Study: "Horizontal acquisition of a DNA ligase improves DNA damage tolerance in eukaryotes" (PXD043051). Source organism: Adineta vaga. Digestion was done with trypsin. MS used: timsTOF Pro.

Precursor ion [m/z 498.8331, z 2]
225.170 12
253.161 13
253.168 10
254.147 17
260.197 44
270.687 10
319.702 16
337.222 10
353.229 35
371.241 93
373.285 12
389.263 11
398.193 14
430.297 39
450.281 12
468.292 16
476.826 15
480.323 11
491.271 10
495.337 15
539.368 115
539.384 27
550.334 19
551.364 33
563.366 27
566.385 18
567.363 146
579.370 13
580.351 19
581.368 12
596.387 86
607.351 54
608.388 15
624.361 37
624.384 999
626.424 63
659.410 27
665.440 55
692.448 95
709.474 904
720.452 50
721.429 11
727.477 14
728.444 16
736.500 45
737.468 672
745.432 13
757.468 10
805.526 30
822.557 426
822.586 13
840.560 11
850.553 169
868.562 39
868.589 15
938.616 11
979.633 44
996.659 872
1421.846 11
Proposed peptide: RLTPVGILK (0.99)
Mods: none
Molecular formula: C46H85N13O11
Calculated mass: 995.6492 Da
Explained intensity: 86%
Cleavages seen: 8 of 8
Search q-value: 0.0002
Residues the ladder does not order: none
Identified fragments: 253.168 b2-NH3, 260.197 y2, 353.229 b3-H2O, 371.241 b3, 373.285 y3, 430.297 y4, 450.281 b4-H2O, 468.292 b4, 480.323 int. PVGIL, 539.368 a5, 550.334 b5-NH3, 567.363 b5, 596.387 a6, 607.351 b6-NH3, 624.384 b6, 626.424 y6, 709.474 y7-H2O, 720.452 b7-NH3, 727.477 y7, 737.468 b7, 822.557 y8-H2O, 840.560 y8, 850.553 b8, 996.659 precursor